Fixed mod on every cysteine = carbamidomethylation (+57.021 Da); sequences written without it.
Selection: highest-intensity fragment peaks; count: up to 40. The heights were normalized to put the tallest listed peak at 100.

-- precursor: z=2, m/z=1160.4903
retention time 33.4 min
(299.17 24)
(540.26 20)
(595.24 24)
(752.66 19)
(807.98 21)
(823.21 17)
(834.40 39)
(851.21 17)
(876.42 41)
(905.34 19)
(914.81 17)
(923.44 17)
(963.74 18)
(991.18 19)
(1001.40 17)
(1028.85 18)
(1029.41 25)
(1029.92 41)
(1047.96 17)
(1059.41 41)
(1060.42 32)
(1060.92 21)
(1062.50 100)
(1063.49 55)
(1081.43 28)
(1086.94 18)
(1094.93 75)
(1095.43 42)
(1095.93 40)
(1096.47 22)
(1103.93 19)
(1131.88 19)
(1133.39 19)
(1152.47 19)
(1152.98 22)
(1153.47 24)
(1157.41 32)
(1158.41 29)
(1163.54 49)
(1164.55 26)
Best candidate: NTPSASYLEVTPDSENDFGNY
Assignment confidence: highly likely
Error: -6.7 ppm; Bonds covered: 3 of 20; Protein match: Neural cell adhesion molecule 1 (NCAM1, P13591); Measured neutral mass: 2318.966 Da
Explained peaks: 1062.50 b10; 1063.49 b10+i; 1163.54 b11; 834.40 b8; 1157.41 y10; 1158.41 y10+i; 1164.55 b11+i; 540.26 b6-18

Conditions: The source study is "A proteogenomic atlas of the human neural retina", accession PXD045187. The sample derives from Homo sapiens. The sample: material: neural retina; clinical group: healthy (no visual impairment). Proteins were cut into peptides with chymotrypsin. Tandem mass spectra were obtained on timsTOF Pro 2. The fragment scans are low resolution (about ±0.5 m/z).